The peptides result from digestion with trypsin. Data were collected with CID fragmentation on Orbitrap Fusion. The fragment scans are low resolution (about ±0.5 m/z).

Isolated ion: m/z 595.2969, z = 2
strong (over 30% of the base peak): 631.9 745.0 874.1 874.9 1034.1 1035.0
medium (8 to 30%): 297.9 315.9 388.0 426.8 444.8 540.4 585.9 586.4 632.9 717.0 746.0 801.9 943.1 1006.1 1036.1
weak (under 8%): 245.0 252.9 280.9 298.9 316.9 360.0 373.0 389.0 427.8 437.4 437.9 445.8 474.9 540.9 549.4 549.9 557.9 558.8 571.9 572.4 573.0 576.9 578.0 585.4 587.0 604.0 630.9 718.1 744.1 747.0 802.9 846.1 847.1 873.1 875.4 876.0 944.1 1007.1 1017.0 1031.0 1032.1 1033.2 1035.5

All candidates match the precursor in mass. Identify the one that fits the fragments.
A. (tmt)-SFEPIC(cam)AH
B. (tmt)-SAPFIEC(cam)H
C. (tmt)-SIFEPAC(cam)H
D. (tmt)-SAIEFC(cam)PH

Answer: B
Matched ions (b and y): 5 for A, 12 for B, 7 for C and 8 for D.

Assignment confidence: 95%
Assignments: 874.1 b6; 1034.1 b7; 745.0 b5; 874.9 b6 13C; 1035.0 b7 13C; 631.9 b4; 746.0 b5 13C; 315.9 y2; 585.9 p-H2O 2+; 426.8 y3-H2O; 297.9 y2-H2O; 388.0 b2; 717.0 a5; 632.9 b4 13C; 801.9 y6; 444.8 y3; 557.9 y4; 873.1 y7; 802.9 y6 13C; 427.8 y3-H2O 13C; 558.8 y4 13C; 360.0 a2; 445.8 y3 13C; 389.0 b2 13C